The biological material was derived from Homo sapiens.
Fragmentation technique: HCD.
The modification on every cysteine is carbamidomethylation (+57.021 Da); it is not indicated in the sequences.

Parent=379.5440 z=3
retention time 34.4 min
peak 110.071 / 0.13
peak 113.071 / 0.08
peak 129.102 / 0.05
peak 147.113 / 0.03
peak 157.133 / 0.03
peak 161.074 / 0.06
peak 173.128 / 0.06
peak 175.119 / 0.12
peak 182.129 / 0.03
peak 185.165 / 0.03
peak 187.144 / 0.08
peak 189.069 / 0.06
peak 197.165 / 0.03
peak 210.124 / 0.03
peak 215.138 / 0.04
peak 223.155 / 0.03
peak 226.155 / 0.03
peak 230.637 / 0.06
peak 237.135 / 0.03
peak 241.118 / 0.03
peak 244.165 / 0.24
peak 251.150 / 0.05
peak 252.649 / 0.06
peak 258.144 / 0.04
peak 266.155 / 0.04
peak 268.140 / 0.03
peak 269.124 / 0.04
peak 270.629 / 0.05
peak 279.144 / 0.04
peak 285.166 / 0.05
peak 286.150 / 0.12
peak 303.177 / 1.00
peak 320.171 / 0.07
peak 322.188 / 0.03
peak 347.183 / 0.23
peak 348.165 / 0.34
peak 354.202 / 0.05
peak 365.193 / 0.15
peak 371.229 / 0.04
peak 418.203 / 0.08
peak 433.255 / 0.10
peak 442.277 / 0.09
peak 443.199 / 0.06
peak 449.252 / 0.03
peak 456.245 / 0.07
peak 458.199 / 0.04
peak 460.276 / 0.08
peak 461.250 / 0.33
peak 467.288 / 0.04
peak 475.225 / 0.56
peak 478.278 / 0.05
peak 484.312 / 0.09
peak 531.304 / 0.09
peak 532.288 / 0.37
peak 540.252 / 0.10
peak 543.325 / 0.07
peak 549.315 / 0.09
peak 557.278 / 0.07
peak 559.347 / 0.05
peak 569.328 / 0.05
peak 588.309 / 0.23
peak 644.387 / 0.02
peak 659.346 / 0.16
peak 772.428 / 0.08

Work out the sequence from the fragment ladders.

Precursor m/z 379.5440 at 3+ works out to 1135.610 Da neutral mass.

y-ion series, C-terminus onward, starting at 19.018 (water plus a proton):
y1 175.119: +156.101 = R
y2 303.177: +128.058 = Q
y3 418.203: +115.026 = D
y4 475.225: +57.022 = G
y5 588.309: +113.084 = L/I
y6 659.346: +71.037 = A
y7 772.428: +113.082 = L/I
From the final y ion to the whole peptide (MH+): 364.19 = an open gap

b series, N-terminal end first, starting from the mass of a proton (1.007):
b(n) 365.193: +364.186 = an open gap
b(n) 478.278: +113.085 = L/I
b(n) 549.315: +71.037 = A

Sequence with mass gaps: [364.186 Da]LALGDQR. Any L could be I.

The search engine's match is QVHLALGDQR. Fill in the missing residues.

The gap of 364.186 is QVH, calculated 364.186.
The peptide's calculated mass is 1135.610 Da.

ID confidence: almost certain
Marked peaks:
Imm-H	110.071
y1	175.119
b2-H2O	210.124
internal HL-CO	223.155
b4-H2O^2	230.637
internal VH	237.135
internal HL	251.150
b5-H2O^2	266.155
y2-H2O	285.166
y2-NH3	286.150
y2	303.177
internal HLA	322.188
b3-H2O	347.183
b3-NH3	348.165
b3	365.193
y3	418.203
y4-NH3	458.199
b4-NH3	461.250
y4	475.225
b4	478.278
b5-H2O	531.304
b5-NH3	532.288
b5	549.315
y5	588.309
b6-H2O	644.387
y6	659.346
y7	772.428